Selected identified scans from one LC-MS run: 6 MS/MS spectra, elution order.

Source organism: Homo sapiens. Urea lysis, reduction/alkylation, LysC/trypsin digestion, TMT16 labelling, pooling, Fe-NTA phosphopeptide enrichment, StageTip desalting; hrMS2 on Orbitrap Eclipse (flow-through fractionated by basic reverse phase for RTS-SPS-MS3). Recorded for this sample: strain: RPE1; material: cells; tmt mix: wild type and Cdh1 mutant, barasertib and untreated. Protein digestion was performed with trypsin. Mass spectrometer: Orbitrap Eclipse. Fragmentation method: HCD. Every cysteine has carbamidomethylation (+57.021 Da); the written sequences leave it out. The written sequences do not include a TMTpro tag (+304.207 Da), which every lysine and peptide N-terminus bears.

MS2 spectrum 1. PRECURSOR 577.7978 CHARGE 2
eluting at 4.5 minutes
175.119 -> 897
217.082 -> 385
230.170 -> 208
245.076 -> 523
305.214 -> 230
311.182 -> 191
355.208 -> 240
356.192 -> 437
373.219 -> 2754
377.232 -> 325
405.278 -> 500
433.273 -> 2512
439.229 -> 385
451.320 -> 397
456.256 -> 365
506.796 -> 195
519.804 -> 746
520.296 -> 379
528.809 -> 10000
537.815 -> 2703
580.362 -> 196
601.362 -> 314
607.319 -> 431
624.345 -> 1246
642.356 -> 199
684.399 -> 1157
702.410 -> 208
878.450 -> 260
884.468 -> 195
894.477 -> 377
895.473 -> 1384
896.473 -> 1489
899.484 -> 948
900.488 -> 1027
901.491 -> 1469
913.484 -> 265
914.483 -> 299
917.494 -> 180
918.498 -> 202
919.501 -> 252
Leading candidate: QPAT(+79.97)PTR
Probability correct: 0.95
Other contenders: none
Formula: C40[13C]7H81N12[15N]2O17P
Order taken from the database: P2-A3, P5-T6
Assigned peaks: 175.12 y1 | 305.21 intact tag | 355.21 y3-H2O | 356.19 y3-NH3 | 373.22 y3 | 405.28 a1 | 433.27 b1 | 456.26 y4-H3PO4 | 528.81 p-H3PO4^2+ | 601.36 b3 | 624.35 y6-H3PO4 | 684.40 b4-H3PO4

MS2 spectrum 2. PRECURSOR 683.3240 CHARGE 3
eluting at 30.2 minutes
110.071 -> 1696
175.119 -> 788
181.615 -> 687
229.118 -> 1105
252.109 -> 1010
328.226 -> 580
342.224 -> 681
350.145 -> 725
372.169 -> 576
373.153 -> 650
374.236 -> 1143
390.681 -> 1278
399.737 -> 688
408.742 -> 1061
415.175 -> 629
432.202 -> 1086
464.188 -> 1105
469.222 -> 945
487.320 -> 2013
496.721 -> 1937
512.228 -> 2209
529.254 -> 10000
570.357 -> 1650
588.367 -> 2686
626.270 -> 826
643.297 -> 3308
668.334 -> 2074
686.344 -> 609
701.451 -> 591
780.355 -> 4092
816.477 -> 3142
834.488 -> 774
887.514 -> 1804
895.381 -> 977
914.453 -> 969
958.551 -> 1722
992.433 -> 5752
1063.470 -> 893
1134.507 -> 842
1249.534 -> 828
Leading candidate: S(+79.97)LTLDAAPDHNPPCR
Probability correct: 0.99
Other contenders: none
Formula: C77[13C]7H136N23[15N]2O30PS
Source protein: Next to BRCA1 gene 1 protein (NBR1, Q14596)
Residues: 656-670
Taxon: Homo sapiens
Order taken from the database: S1-T3, P13-C14
Assigned peaks: 110.07 imm(H) | 175.12 y1 | 229.12 int. LD | 252.11 int. HN | 350.15 int. PDH | 390.68 y6^2+ | 415.18 y3-NH3 | 432.20 y3 | 464.19 int. PDHN | 487.32 b2-H3PO4 | 496.72 y8^2+ | 512.23 y4-NH3 | 529.25 y4 | 588.37 b3-H3PO4 | 626.27 y5-NH3 | 643.30 y5 | 668.33 b3-H2O | 686.34 b3 | 701.45 b4-H3PO4 | 780.36 y6 | 816.48 b5-H3PO4 | 887.51 b6-H3PO4 | 895.38 y7 | 914.45 b5 | 958.55 b7-H3PO4 | 992.43 y8 | 1063.47 y9 | 1134.51 y10 | 1249.53 y11

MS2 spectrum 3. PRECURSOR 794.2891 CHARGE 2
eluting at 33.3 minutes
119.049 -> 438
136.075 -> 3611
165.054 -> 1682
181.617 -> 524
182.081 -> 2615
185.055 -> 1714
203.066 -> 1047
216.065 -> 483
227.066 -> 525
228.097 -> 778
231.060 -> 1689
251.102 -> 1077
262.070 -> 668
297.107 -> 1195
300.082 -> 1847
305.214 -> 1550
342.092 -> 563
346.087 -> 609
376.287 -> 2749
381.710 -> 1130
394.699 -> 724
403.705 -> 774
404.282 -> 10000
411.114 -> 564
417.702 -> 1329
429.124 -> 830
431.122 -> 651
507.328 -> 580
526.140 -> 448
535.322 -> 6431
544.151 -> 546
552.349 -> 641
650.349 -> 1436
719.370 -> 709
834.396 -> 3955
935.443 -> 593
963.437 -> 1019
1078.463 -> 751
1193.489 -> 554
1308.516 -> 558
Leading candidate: VMDS(+79.97)DEDDDY
Probability correct: 0.99
Other contenders: none
Formula: C55[13C]7H92N11[15N]2O31PS
Source protein: Programmed cell death protein 5 (PDCD5, O14737)
Residues: 116-125
Taxon: Homo sapiens
Order taken from the database: S4-D8
Assigned peaks: 136.08 imm(Y) | 182.08 y1 | 203.07 int. DD-CO | 231.06 int. DD | 297.11 y2 | 305.21 intact tag | 346.09 int. DDD | 376.29 a1 | 404.28 b1 | 507.33 a2 | 535.32 b2 | 650.35 b3 | 719.37 b4-H3PO4 | 834.40 b5-H3PO4 | 963.44 b6-H3PO4 | 1078.46 b7-H3PO4 | 1193.49 b8-H3PO4 | 1308.52 b9-H3PO4

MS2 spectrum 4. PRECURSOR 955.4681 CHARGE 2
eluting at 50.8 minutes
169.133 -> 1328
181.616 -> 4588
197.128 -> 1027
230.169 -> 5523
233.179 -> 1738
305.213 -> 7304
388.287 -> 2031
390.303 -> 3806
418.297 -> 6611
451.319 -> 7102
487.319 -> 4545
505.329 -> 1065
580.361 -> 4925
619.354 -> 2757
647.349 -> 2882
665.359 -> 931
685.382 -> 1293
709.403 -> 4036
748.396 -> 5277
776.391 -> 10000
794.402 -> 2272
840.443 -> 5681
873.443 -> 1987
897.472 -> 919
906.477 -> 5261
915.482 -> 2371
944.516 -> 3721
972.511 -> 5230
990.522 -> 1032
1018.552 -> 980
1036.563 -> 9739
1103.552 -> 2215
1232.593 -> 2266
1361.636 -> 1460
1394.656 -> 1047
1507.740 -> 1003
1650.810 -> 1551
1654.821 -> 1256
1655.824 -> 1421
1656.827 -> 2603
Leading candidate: LS(+79.97)CEPVMEEK
Probability correct: 0.99
Other contenders: none
Formula: C66[13C]14H135N14[15N]4O28PS2
Source protein: Cdc42 effector protein 3 (CDC42EP3, Q9UKI2)
Residues: 143-152
Taxon: Homo sapiens
Order taken from the database: S2-E4, P5-V6
Assigned peaks: 169.13 int. PV-CO | 197.13 int. PV | 305.21 intact tag | 390.30 a1 | 418.30 b1 | 451.32 y1 | 487.32 b2-H3PO4 | 580.36 y2 | 647.35 b3-H3PO4 | 709.40 y3 | 776.39 b4-H3PO4 | 840.44 y4 | 873.44 b5-H3PO4 | 906.48 p-H3PO4^2+ | 972.51 b6-H3PO4 | 1018.55 y6-H2O | 1036.56 y6 | 1103.55 b7-H3PO4 | 1232.59 b8-H3PO4 | 1361.64 b9-H3PO4 | 1394.66 y9-H3PO4

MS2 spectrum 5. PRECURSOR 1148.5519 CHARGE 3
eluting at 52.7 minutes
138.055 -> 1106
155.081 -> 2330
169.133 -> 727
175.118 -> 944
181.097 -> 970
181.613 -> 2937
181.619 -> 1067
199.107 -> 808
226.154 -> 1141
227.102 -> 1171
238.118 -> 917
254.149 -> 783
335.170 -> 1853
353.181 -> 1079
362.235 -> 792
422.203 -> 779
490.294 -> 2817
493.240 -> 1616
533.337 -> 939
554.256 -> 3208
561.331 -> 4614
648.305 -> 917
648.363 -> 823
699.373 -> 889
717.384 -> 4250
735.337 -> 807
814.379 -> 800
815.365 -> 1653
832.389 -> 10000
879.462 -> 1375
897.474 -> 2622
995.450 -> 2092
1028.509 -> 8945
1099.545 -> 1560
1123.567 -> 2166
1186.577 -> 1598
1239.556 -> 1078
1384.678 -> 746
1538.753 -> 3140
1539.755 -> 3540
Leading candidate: GQASS(+79.97)PTPEPGVGAGDLPGPTSAPVPSGSQSGGR
Probability correct: 0.85
Other contenders: none
Formula: C135[13C]7H229N40[15N]2O55P
Source protein: Mediator of DNA damage checkpoint protein 1 (MDC1, Q14676)
Residues: 960-993
Taxon: Homo sapiens
Order taken from the database: P6-E9, P10-L17, P18-G19, P20-T21, P24-V25, G28-G33
Assigned peaks: 155.08 int. PG | 175.12 y1 | 181.10 int. PT-H2O | 199.11 int. PT | 227.10 int. PE | 254.15 int. PGV | 353.18 int. PGPT | 362.24 b1 | 490.29 b2 | 533.34 a3 | 561.33 b3 | 648.31 y7 | 648.36 b4 | 717.38 b5-H3PO4 | 735.34 y8 | 814.38 y9-H2O | 815.37 b5 | 832.39 y9 | 995.45 b7-H2O | 1028.51 y11 | 1099.55 y12 | 1186.58 y13 | 1239.56 b9 | 1384.68 y15 | 1538.75 y17 | 1539.76 y17 M+1

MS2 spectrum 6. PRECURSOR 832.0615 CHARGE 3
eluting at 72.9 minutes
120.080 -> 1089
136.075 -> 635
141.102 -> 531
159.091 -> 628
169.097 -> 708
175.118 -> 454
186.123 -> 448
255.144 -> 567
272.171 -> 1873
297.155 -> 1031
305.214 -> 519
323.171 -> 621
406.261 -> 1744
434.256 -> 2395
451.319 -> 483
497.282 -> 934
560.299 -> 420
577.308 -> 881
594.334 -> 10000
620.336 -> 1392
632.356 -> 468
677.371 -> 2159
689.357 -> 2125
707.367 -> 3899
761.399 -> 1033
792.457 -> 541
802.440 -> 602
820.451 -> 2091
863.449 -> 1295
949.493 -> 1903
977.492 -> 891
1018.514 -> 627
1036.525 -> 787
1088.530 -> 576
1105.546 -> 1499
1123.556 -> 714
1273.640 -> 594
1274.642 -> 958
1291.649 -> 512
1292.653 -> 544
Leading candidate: EWSLESSPAQNWT(+79.97)PPQPR
Probability correct: 0.99
Other contenders: none
Formula: C102[13C]7H162N27[15N]2O36P
Source protein: ADP-ribosylation factor GTPase-activating protein 1 (ARFGAP1, Q8N6T3)
Residues: 123-140
Taxon: Homo sapiens
Order taken from the database: P8-A9, Q10-T13, P15-Q16
Assigned peaks: 141.10 int. PA-CO | 159.09 imm(W) | 169.10 int. PA | 175.12 y1 | 255.14 y2-NH3 | 272.17 y2 | 297.16 int. PAQ | 305.21 intact tag | 323.17 int. PPQ | 406.26 a1 | 434.26 b1 | 497.28 y4 | 577.31 y5-NH3 | 594.33 y5 | 620.34 b2 | 677.37 y6-H3PO4 | 689.36 b3-H2O | 707.37 b3 | 792.46 a4 | 802.44 b4-H2O | 820.45 b4 | 863.45 y7-H3PO4 | 949.49 b5 | 977.49 y8-H3PO4 | 1018.51 b6-H2O | 1036.53 b6 | 1105.55 b7-H2O | 1123.56 b7 | 1273.64 b9-H2O | 1291.65 b9 | 1292.65 b9 M+1